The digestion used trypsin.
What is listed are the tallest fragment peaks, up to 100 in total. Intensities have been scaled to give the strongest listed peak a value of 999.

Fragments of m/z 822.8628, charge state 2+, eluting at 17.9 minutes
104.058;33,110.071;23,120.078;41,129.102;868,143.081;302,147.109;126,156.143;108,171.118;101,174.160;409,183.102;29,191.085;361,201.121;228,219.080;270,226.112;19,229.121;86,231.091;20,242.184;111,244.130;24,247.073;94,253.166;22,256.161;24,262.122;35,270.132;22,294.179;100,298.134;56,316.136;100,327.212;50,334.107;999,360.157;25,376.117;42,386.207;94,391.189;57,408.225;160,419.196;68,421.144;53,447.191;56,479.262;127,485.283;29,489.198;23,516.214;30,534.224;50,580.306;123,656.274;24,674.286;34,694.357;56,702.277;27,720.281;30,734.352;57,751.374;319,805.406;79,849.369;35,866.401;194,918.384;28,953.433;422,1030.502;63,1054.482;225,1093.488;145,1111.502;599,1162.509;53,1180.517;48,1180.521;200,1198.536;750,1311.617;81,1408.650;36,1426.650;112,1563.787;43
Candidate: SMDLSGTSDGNTANFK, probability 0.99
Modifications: none
Calculated monoisotopic mass: 1643.7097 Da
Error: +0.8 ppm
Intensity explained: 72%
Bond coverage: 13 of 15
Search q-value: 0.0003
Precursor neutral mass: 1643.711 Da
Stretches of unproven order: S1-M2, F15-K16
Marked peaks: b3 at 334.11; y1-H2O at 129.10; y12 at 1198.54; y11 at 1111.50; y9 at 953.43; a2 at 191.09; y7 at 751.37; b2 at 219.08; y10 at 1054.48; y12-H2O at 1180.52; y8 at 866.40; y3 at 408.23; y11-H2O at 1093.49; y4 at 479.26; y5 at 580.31; y14 at 1426.65; y2 at 294.18; int MD at 247.07; int DL at 229.12; y13 at 1311.62; a4 at 419.20; y7-NH3 at 734.35; b4 at 447.19; y6 at 694.36; b5 at 534.22; y8-NH3 at 849.37; b7-H2O at 674.29; b5-H2O at 516.21; int MDL at 360.16